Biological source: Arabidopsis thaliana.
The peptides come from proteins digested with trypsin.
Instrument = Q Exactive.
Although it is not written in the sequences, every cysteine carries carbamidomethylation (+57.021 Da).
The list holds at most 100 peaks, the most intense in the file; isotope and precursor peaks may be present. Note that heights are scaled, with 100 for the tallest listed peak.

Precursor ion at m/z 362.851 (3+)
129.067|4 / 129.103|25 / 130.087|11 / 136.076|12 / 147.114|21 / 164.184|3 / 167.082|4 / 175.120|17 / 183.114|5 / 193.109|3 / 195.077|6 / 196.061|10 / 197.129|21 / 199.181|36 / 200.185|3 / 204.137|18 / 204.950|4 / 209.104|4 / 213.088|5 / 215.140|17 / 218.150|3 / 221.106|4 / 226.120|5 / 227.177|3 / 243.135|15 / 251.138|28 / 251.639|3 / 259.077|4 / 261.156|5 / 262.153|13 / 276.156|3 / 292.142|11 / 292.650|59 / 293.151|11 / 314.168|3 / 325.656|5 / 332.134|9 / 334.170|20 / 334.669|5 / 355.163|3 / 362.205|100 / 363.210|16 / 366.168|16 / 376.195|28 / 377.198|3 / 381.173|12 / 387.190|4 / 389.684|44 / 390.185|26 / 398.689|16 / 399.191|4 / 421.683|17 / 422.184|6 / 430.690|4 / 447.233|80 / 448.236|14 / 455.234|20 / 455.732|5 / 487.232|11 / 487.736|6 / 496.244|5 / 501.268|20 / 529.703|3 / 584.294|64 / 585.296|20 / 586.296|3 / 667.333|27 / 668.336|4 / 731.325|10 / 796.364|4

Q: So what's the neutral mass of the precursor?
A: Multiplying (m/z − 1.00728) by 3 gives a neutral mass of 1085.531 Da.

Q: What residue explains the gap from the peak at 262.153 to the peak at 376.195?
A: The spacing of 114.042 matches asparagine (N), whose residue mass is 114.043.

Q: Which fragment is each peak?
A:
175.120	y1
262.153	y2
376.195	y3
447.233	y4
584.294	y5
292.650	y5++
731.325	y6
366.168	y6++
430.690	y7++
487.232	y8++
227.177	b2
667.333	y6-CH4SO
334.170	y6-CH4SO++
398.689	y7-CH4SO++
421.683	y7-H2O++
455.234	y8-CH4SO++
199.181	a2
209.104	int(HA)
215.140	int(LE-CO)
243.135	int(LE)
200.185	a2 M+1
293.151	y5++ M+1
334.669	y6-CH4SO++ M+1
377.198	y3 M+1
399.191	y7-CH4SO++ M+1
422.184	y7-H2O++ M+1
448.236	y4 M+1
455.732	y8-CH4SO++ M+1
487.736	y8++ M+1
585.296	y5 M+1
586.296	y5 M+2
668.336	y6-CH4SO M+1

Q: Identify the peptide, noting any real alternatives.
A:
1. LLEM(+15.99)HANSR, 99%

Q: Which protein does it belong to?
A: Elongation factor G, chloroplastic (CPEFG, Q9SI75), residues 442 to 450; number of other genes with the same peptide: 3.